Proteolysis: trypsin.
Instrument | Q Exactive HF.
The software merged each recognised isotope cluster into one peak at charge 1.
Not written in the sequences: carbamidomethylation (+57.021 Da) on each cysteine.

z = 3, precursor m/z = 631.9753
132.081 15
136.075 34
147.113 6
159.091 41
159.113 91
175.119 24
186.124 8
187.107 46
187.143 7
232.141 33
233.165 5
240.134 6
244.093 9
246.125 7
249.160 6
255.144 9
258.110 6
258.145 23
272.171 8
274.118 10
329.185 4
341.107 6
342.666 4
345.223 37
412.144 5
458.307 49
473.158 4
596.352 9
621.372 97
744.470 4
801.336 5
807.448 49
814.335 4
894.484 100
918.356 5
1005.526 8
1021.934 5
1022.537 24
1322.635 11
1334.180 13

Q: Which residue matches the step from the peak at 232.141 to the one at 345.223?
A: A difference of 113.082 is observed; it matches leucine or isoleucine (L/I), residue mass 113.084.

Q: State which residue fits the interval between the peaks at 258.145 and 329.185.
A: The spacing of 71.040 matches alanine (A), whose residue mass is 71.037.

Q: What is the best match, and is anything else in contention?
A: SVAADQNDAQSWYLLGR (very high)

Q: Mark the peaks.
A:
mz,ion
136.075,imm Y
159.091,imm W
159.113,a2
175.119,y1
187.107,b2
232.141,y2
240.134,b3-18
244.093,internal DQ
246.125,internal SW-28
258.110,internal AAD
258.145,b3
274.118,internal SW
329.185,b4
345.223,y3
458.307,y4
621.372,y5
801.336,b8
807.448,y6
894.484,y7
1005.526,y8-17
1022.537,y8
1322.635,y11